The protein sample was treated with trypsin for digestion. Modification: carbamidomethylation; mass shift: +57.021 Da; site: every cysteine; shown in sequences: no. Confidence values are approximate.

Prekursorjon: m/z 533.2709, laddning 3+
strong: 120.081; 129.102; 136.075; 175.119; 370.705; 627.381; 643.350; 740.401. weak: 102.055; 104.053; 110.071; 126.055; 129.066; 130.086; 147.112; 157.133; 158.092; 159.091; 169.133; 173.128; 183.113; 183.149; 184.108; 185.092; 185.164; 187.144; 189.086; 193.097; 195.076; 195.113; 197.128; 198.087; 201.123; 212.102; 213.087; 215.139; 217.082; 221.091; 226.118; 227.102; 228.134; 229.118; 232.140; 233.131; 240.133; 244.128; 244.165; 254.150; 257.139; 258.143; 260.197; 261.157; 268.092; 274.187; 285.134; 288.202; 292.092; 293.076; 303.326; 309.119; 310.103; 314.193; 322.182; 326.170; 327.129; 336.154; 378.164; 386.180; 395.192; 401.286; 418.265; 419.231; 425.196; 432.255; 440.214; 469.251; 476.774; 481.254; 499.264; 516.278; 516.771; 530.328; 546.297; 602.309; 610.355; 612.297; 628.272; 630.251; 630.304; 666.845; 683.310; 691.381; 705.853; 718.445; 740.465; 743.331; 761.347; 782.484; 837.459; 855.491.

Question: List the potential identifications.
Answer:
1. HFTIMMPPPNVTGR (very high)

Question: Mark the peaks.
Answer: 104.053: imm M, 110.071: imm H, 120.081: imm F, 158.092: y1-NH3, 175.119: y1, 232.140: y2, 240.133: int VTG-H2O, 257.139: a2, 258.143: int VTG, 285.134: b2, 322.182: y6^2+, 370.705: y7^2+, 386.180: b3, 419.231: y8^2+, 432.255: y4, 481.254: b4-H2O, 499.264: b4, 546.297: y5, 602.309: a5, 612.297: b5-H2O, 630.304: b5, 643.350: y6, 740.401: y7, 743.331: b6-H2O, 761.347: b6, 837.459: y8
Probable co-eluting peptide: NPDIPELLR [z=2] - 212.102: b2, 288.202: y2, 327.129: b3, 401.286: y3, 440.214: b4, 530.328: y4, 627.381: y5, 740.465: y6, 855.491: y7